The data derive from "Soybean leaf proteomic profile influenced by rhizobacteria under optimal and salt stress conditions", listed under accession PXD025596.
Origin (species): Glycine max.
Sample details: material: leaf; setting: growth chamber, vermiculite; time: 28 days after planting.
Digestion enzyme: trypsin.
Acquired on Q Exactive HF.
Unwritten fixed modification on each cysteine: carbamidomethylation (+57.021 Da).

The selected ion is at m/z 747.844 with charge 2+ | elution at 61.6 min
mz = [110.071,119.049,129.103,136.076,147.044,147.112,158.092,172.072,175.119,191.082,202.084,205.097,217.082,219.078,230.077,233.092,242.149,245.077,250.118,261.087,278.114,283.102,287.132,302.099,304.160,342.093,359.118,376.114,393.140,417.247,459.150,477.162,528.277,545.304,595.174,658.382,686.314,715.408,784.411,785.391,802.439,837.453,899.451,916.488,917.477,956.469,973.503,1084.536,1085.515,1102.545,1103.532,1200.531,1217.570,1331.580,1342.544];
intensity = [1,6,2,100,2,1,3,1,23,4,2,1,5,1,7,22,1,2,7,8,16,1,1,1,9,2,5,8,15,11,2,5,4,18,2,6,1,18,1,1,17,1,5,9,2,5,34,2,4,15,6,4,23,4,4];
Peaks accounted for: 175.119 y1 | 304.160 y2 | 417.247 y3 | 545.304 y4 | 658.382 y5 | 715.408 y6 | 802.439 y7 | 916.488 y8 | 973.503 y9 | 1102.545 y10 | 1217.570 y11 | 278.114 b2 | 393.140 b3 | 158.092 y1-NH3 | 287.132 y2-NH3 | 528.277 y4-NH3 | 899.451 y8-NH3 | 956.469 y9-NH3 | 1084.536 y10-H2O | 1085.515 y10-NH3 | 261.087 b2-NH3 | 376.114 b3-NH3 | 250.118 a2 | 172.072 GN internal | 217.082 DE-CO internal | 230.077 ND internal | 242.149 IQ internal | 245.077 DE internal | 302.099 DEG internal | 359.118 NDE internal | 136.076 Y immonium
Best candidate: YNDEGNSGIQLER (very high, 99%)
Mods: none
Elemental formula: C61H95N19O25
Monoisotopic mass: 1493.6746 Da
Share of listed intensity explained: 83%
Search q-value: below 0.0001
Protein match: Tubulin beta chain (LOC100819883, I1K7J4)
Protein positions: 36-48
Neutral mass: 1493.673 Da